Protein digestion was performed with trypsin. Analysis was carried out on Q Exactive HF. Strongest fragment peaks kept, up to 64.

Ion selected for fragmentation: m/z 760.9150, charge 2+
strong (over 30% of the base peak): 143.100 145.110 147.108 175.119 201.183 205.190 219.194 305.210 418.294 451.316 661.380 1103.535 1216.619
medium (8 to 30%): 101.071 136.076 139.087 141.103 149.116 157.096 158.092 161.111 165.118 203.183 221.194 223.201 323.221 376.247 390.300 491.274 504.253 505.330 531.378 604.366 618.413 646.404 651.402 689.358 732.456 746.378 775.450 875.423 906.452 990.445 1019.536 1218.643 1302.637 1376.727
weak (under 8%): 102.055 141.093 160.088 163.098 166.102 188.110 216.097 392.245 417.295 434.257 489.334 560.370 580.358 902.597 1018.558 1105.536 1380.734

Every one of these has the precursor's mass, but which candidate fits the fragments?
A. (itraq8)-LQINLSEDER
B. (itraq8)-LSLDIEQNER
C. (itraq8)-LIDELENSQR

(itraq8)-LIDELENSQR, candidate C.

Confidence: 99%
Marked peaks: 101.07: imm. Q; 102.06: imm. E; 158.09: y1-NH3; 175.12: y1; 305.21: tag ion; 390.30: a1; 418.29: b1; 504.25: y4; 531.38: b2; 618.41: a3; 646.40: b3; 746.38: y6; 775.45: b4; 875.42: y7; 990.45: y8; 1103.54: y9; 1218.64: b8